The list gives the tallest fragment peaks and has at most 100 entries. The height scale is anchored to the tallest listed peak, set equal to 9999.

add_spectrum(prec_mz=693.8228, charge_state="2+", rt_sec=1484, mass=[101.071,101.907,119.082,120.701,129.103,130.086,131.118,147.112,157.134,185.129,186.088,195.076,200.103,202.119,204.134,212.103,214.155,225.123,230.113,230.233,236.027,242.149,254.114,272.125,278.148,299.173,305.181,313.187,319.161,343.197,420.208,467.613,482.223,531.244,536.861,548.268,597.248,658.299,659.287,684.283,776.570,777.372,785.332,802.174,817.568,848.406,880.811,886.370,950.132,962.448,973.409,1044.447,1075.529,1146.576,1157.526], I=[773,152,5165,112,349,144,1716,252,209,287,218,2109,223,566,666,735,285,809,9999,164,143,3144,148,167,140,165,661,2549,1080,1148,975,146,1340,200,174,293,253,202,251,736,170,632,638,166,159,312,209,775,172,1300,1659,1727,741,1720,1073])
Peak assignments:
| m/z | ion |
|---|---|
| 147.112 | y(1) +K |
| 319.161 | y(2) +D[+57.0215] |
| 482.223 | y(3) +Y |
| 597.248 | y(4) +D |
| 684.283 | y(5) +S |
| 785.332 | y(6) +T |
| 886.370 | y(7) +T |
| 973.409 | y(8) +S |
| 1044.447 | y(9) +A |
| 1157.526 | y(10) +I |
| 230.113 | b(2) +TQ |
| 343.197 | b(3) +I |
| 129.103 | y(1)-H2O |
| 130.086 | y(1)-NH3 |
| 212.103 | b(2)-H2O |
| 202.119 | a(2) |
| 157.134 | internal-IA-CO |
| 185.129 | internal-IA |
| 214.155 | internal-QI-CO |
| 242.149 | internal-QI |
| 313.187 | internal-QIA |
| 101.071 | imm(Q) |
Sequence: TQIASTTSDYD[+57.0215]K
ID confidence: 75%
Runners-up: none of these (25%)
Observed mass: 1385.631 Da

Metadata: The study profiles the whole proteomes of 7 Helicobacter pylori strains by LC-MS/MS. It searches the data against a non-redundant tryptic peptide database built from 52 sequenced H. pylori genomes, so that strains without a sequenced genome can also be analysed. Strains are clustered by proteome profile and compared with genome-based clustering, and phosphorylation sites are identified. Digest: trypsin.